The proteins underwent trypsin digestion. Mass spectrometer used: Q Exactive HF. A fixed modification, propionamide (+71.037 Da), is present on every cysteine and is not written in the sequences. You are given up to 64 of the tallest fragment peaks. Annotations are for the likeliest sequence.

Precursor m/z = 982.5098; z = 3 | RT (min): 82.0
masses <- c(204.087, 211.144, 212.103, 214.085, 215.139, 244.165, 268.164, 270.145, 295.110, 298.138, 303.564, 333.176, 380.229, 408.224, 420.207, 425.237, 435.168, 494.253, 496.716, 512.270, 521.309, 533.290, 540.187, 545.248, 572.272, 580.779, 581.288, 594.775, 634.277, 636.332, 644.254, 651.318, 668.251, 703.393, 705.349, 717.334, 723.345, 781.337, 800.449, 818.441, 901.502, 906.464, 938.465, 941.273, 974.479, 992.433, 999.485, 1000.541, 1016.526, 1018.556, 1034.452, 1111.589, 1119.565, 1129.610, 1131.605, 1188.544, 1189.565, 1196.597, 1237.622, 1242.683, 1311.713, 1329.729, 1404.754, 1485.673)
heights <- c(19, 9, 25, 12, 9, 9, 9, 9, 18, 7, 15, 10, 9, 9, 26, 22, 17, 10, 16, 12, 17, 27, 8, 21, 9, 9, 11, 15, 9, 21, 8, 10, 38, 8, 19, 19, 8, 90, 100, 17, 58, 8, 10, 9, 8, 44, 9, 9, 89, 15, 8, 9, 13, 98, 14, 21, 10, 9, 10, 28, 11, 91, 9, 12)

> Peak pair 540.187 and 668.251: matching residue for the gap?
It works out to 128.064, which fits glutamine (Q) (residue mass 128.059).

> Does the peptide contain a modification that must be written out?
Yes, oxidation on M2.

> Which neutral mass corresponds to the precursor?
2944.508 Da, which is the difference m/z − 1.00728 multiplied by 3.

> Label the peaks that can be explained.
y(3) = 333.176; y(4) = 420.207; y(5) = 533.290; y(7) = 703.393; y(8) = 800.449; y(9) = 901.502; y(10) = 1016.526; y(11) = 1129.610; y(12) = 1242.683; y(13) = 1329.729; b(2) = 295.110; b(4) = 540.187; b(5) = 668.251; b(6) = 781.337; b(8) = 992.433; b(10) = 1188.544; y(10)-NH3 = 999.485; y(11)-H2O = 1111.589; y(13)-H2O = 1311.713; b(6)-CH4SO = 717.334; b(13)-H2O = 1485.673; internal LP = 211.144; internal PN = 212.103; internal PGI = 268.164; internal PNPV = 408.224; internal PVLD = 425.237; internal PVLDS = 512.270; internal PNPVL = 521.309; internal PNPVLD = 636.332

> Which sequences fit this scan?
FM(ox)CAQLPNPVLDSISIIDTPGILSGEK (90%)

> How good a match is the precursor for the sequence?
The m/z calculates to 982.5048, so the error is +5.1 ppm.

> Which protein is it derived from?
EH domain-containing protein 1 (EHD1, Q5E9R3), residues 136 to 162.

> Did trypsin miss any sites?
There are none.